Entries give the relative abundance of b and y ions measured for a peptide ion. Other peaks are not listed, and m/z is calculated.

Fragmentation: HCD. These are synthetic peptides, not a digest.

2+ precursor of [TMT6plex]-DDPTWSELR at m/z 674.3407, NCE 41
mz=175.119 | ab=38 | ann=y1
mz=288.203 | ab=42 | ann=y2
mz=345.197 | ab=25 | ann=b1
mz=417.246 | ab=3 | ann=y3
mz=460.224 | ab=88 | ann=b2
mz=504.278 | ab=4 | ann=y4
mz=557.277 | ab=4 | ann=b3
mz=658.325 | ab=21 | ann=b4
mz=690.357 | ab=5 | ann=y5
mz=791.405 | ab=3 | ann=y6
mz=888.457 | ab=100 | ann=y7
mz=931.436 | ab=6 | ann=b6
mz=1003.484 | ab=9 | ann=y8
mz=1060.479 | ab=9 | ann=b7
mz=1173.562 | ab=2 | ann=b8

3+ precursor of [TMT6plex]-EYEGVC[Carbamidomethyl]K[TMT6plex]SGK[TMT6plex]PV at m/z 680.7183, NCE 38
mz=215.139 | ab=46 | ann=y2
mz=359.213 | ab=100 | ann=b1
mz=522.276 | ab=37 | ann=b2
mz=537.358 | ab=25 | ann=y6++
mz=572.397 | ab=12 | ann=y3
mz=617.373 | ab=53 | ann=y7++
mz=629.418 | ab=28 | ann=y4
mz=651.319 | ab=68 | ann=b3
mz=662.852 | ab=40 | ann=b7++
mz=666.907 | ab=18 | ann=y8++
mz=695.418 | ab=91 | ann=y9++
mz=706.368 | ab=19 | ann=b8++
mz=708.340 | ab=37 | ann=b4
mz=716.450 | ab=47 | ann=y5
mz=734.879 | ab=19 | ann=b9++
mz=759.939 | ab=40 | ann=y10++
mz=807.409 | ab=37 | ann=b5
mz=841.471 | ab=88 | ann=y11++
mz=913.508 | ab=18 | ann=b10++
mz=967.439 | ab=14 | ann=b6

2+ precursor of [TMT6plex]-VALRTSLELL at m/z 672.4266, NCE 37
mz=132.102 | ab=7 | ann=y1
mz=245.186 | ab=13 | ann=y2
mz=329.239 | ab=100 | ann=b1
mz=385.758 | ab=3 | ann=b5++
mz=400.276 | ab=3 | ann=b2
mz=429.274 | ab=6 | ann=b6++
mz=485.816 | ab=6 | ann=b7++
mz=550.337 | ab=82 | ann=b8++
mz=606.879 | ab=24 | ann=b9++
mz=669.461 | ab=1 | ann=b4
mz=831.493 | ab=2 | ann=y7
mz=944.578 | ab=2 | ann=y8
mz=970.625 | ab=1 | ann=b7
mz=1015.615 | ab=10 | ann=y9
mz=1099.667 | ab=6 | ann=b8

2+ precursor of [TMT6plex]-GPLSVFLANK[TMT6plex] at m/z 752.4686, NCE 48
mz=287.192 | ab=62 | ann=b1
mz=376.276 | ab=30 | ann=y1
mz=384.244 | ab=16 | ann=b2
mz=490.319 | ab=27 | ann=y2
mz=497.328 | ab=42 | ann=b3
mz=561.356 | ab=28 | ann=y3
mz=584.361 | ab=100 | ann=b4
mz=674.440 | ab=15 | ann=y4
mz=683.429 | ab=47 | ann=b5
mz=821.508 | ab=15 | ann=y5
mz=830.497 | ab=41 | ann=b6
mz=920.577 | ab=5 | ann=y6
mz=943.581 | ab=11 | ann=b7
mz=1007.609 | ab=5 | ann=y7
mz=1014.619 | ab=5 | ann=b8

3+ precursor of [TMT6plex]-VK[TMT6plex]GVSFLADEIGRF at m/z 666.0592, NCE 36
mz=166.086 | ab=8 | ann=y1
mz=322.187 | ab=2 | ann=y2
mz=329.239 | ab=16 | ann=b1
mz=343.752 | ab=16 | ann=b2++
mz=372.263 | ab=21 | ann=b3++
mz=379.209 | ab=8 | ann=y3
mz=421.797 | ab=53 | ann=b4++
mz=465.313 | ab=54 | ann=b5++
mz=492.293 | ab=34 | ann=y4
mz=538.847 | ab=66 | ann=b6++
mz=595.389 | ab=54 | ann=b7++
mz=621.336 | ab=56 | ann=y5
mz=630.908 | ab=27 | ann=b8++
mz=688.421 | ab=100 | ann=b9++
mz=736.362 | ab=13 | ann=y6
mz=743.518 | ab=1 | ann=b3
mz=752.942 | ab=43 | ann=b10++
mz=807.400 | ab=22 | ann=y7
mz=809.484 | ab=5 | ann=b11++
mz=834.470 | ab=15 | ann=y13++
mz=837.995 | ab=5 | ann=b12++
mz=842.586 | ab=2 | ann=b4
mz=929.618 | ab=2 | ann=b5
mz=1067.552 | ab=6 | ann=y9
mz=1076.687 | ab=2 | ann=b6
mz=1154.584 | ab=13 | ann=y10
mz=1253.652 | ab=1 | ann=y11
mz=1310.674 | ab=4 | ann=y12

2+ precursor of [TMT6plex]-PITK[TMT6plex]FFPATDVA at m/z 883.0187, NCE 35
mz=189.123 | ab=4 | ann=y2
mz=327.223 | ab=2 | ann=b1
mz=440.307 | ab=12 | ann=b2
mz=541.355 | ab=6 | ann=b3
mz=573.288 | ab=9 | ann=y6
mz=596.878 | ab=62 | ann=b6++
mz=645.405 | ab=5 | ann=b7++
mz=680.923 | ab=22 | ann=b8++
mz=720.356 | ab=2 | ann=y7
mz=731.447 | ab=13 | ann=b9++
mz=788.961 | ab=100 | ann=b10++
mz=838.495 | ab=10 | ann=b11++
mz=898.613 | ab=8 | ann=b4
mz=1045.681 | ab=10 | ann=b5
mz=1192.749 | ab=10 | ann=b6
mz=1224.683 | ab=2 | ann=y9
mz=1325.730 | ab=3 | ann=y10

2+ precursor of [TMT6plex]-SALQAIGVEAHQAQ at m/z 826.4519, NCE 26
mz=147.076 | ab=1 | ann=y1
mz=317.202 | ab=2 | ann=b1
mz=346.172 | ab=7 | ann=y3
mz=388.239 | ab=3 | ann=b2
mz=483.231 | ab=13 | ann=y4
mz=501.323 | ab=3 | ann=b3
mz=554.268 | ab=10 | ann=y5
mz=629.382 | ab=5 | ann=b4
mz=653.869 | ab=29 | ann=b11++
mz=683.311 | ab=6 | ann=y6
mz=700.419 | ab=9 | ann=b5
mz=717.899 | ab=100 | ann=b12++
mz=753.417 | ab=98 | ann=b13++
mz=813.503 | ab=17 | ann=b6
mz=839.401 | ab=12 | ann=y8
mz=870.525 | ab=5 | ann=b7
mz=969.593 | ab=7 | ann=b8
mz=1098.636 | ab=13 | ann=b9
mz=1169.673 | ab=15 | ann=b10
mz=1306.732 | ab=7 | ann=b11

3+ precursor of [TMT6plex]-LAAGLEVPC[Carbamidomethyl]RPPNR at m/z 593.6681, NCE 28
mz=175.119 | ab=20 | ann=y1
mz=483.267 | ab=10 | ann=y4
mz=498.264 | ab=100 | ann=y8++
mz=648.868 | ab=20 | ann=b10++
mz=718.875 | ab=10 | ann=y13++
mz=784.477 | ab=50 | ann=b6
mz=802.943 | ab=20 | ann=b13++

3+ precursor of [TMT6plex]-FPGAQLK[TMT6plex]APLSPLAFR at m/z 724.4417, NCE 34
mz=175.119 | ab=20 | ann=y1
mz=322.187 | ab=3 | ann=y2
mz=377.239 | ab=53 | ann=b1
mz=393.224 | ab=3 | ann=y3
mz=531.313 | ab=4 | ann=b3
mz=600.879 | ab=30 | ann=b7++
mz=602.350 | ab=7 | ann=b4
mz=603.361 | ab=11 | ann=y5
mz=636.397 | ab=32 | ann=b8++
mz=664.916 | ab=7 | ann=y10++
mz=684.924 | ab=2 | ann=b9++
mz=690.393 | ab=9 | ann=y6
mz=721.458 | ab=7 | ann=y11++
mz=730.409 | ab=8 | ann=b5
mz=741.466 | ab=9 | ann=b10++
mz=784.982 | ab=17 | ann=b11++
mz=785.488 | ab=14 | ann=y12++
mz=803.477 | ab=3 | ann=y7
mz=821.006 | ab=6 | ann=y13++
mz=843.493 | ab=5 | ann=b6
mz=849.517 | ab=6 | ann=y14++
mz=890.050 | ab=11 | ann=b13++
mz=898.043 | ab=100 | ann=y15++
mz=900.530 | ab=44 | ann=y8
mz=925.569 | ab=8 | ann=b14++
mz=971.567 | ab=38 | ann=y9
mz=999.103 | ab=5 | ann=b15++
mz=1200.750 | ab=1 | ann=b7
mz=1271.788 | ab=1 | ann=b8
mz=1328.825 | ab=5 | ann=y10
mz=1441.909 | ab=3 | ann=y11